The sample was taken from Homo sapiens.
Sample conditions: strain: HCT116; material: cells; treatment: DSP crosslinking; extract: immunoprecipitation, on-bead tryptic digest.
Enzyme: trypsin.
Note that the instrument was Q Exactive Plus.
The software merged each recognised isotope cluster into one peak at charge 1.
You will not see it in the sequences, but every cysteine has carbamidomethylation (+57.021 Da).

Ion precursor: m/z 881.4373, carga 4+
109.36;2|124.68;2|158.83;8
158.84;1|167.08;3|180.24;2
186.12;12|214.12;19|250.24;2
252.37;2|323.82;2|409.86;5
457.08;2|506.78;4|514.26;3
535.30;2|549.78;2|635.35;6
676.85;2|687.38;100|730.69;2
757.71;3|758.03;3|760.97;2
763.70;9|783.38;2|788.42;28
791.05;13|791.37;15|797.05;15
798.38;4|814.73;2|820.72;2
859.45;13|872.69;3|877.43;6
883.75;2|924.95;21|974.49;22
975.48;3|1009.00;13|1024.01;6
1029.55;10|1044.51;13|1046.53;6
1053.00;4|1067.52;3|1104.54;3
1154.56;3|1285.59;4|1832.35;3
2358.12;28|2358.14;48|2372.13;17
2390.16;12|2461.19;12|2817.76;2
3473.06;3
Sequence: NVLSDSRPAMAPGSSHLGAPASTTTAADATPSGSLAR [0.60] / none of these [0.40]
Observed mass: 3521.720 Da
Peak identities:
m/z 186.12: a2
m/z 214.12: b2
m/z 514.26: y11-18^2
m/z 549.78: y12-18^2
m/z 687.38: y7
m/z 788.42: y8
m/z 859.45: y9
m/z 924.95: b19^2
m/z 974.49: y10
m/z 1009.00: b21^2